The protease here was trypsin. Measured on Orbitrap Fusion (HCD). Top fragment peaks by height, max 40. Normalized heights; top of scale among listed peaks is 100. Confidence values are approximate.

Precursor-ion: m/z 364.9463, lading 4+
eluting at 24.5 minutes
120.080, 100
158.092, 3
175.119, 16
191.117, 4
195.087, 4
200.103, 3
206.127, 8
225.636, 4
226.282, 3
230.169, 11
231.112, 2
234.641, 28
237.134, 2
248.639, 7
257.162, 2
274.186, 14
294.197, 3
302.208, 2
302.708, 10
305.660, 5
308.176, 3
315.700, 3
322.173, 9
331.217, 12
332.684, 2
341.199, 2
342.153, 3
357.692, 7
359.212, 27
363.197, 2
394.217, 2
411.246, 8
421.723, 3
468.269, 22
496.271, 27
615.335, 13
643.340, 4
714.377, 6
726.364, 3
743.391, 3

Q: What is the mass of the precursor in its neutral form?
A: 1455.756 Da, which is the difference m/z − 1.00728 multiplied by 4.

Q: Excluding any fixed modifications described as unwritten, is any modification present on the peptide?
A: Yes. The peptide carries the following: a TMT 6/10/11-plex tag on the N-terminus.

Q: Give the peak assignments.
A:
F immonium: 120.080
b2: 496.271
b1: 359.212
y4: 468.269
y1: 175.119
y2: 274.186
y5: 615.335
a1: 331.217
tag ion: 230.169
b3(2+): 322.173
y3: 411.246
y3(2+): 206.127
b2(2+): 248.639
b4(2+): 357.692
b4: 714.377
int GH: 195.087
b3: 643.340
y6: 743.391
int FGH: 342.153
y6-17: 726.364
int AQ: 200.103
b5(2+): 421.723
y1-17: 158.092
y2-17: 257.162
int HV: 237.134
y3-17: 394.217

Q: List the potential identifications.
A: (+229.16)-EHFAQFGHVR - 99%

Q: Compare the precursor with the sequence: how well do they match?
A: Against the calculated m/z of 364.9466, the error is -0.9 ppm.

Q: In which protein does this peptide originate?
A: SRA stem-loop-interacting RNA-binding protein, mitochondrial (SLIRP, Q9GZT3), residues 37 to 46.